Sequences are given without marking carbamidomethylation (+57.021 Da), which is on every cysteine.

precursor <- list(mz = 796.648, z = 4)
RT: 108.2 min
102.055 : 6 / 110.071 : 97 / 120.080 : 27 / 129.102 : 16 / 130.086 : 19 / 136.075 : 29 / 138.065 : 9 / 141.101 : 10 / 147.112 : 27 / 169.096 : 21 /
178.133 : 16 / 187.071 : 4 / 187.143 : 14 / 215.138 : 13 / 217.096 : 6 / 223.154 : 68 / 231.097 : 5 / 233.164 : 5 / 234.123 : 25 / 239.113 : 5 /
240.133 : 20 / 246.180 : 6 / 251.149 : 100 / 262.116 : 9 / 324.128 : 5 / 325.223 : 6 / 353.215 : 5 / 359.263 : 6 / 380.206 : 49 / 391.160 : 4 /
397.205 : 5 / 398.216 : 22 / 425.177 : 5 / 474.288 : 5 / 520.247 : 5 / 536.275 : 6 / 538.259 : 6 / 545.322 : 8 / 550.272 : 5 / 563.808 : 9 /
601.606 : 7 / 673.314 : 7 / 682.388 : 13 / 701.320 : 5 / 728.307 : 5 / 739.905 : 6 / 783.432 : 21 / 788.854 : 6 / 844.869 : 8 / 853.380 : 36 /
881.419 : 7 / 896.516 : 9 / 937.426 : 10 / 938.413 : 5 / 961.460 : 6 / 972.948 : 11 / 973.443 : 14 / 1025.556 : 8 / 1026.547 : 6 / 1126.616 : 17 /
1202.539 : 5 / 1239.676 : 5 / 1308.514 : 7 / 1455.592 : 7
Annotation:
147.112 → y1 +K
246.180 → y2 +V
359.263 → y3 +L
474.288 → y4 +D
545.322 → y5 +A
682.388 → y6 +H
783.432 → y7 +T
896.516 → y8 +L
1025.556 → y9 +E
1126.616 → y10 +T
563.808 → y10++
1239.676 → y11 +I
739.905 → y14++ +PAA
251.149 → b2 +HL
398.216 → b3 +F
961.460 → b8
788.854 → b14++
853.380 → b15++ +E
601.606 → b16+++ +P
937.426 → b17++ +A
972.948 → b18++ +A
129.102 → y1-H2O
130.086 → y1-NH3
380.206 → b3-H2O
844.869 → b15-NH3++
223.154 → a2
141.101 → internal-PA-CO
169.096 → internal-PA
187.071 → internal-GE
187.143 → internal-IT-CO
215.138 → internal-IT
231.097 → internal-TE
239.113 → internal-TH
240.133 → internal-PAA
324.128 → internal-HAD
353.215 → internal-PAAI
425.177 → internal-THAD
701.320 → internal-PTTTYH
102.055 → E immonium
110.071 → H immonium
120.080 → F immonium
136.075 → Y immonium
973.443 → b18++ iso1
Proposed sequence: HLFPTTTYHYNSGGEPAAITELTHADLVK - near certain, 99%
Chemical formula: C144H215N37O45
Calculated monoisotopic mass: 3182.5673 Da
Bond coverage: 18 of 28
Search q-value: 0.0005
Measured neutral mass: 3182.563 Da

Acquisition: The digestion used trypsin. The instrument in this experiment was Q Exactive; ions were fragmented by HCD.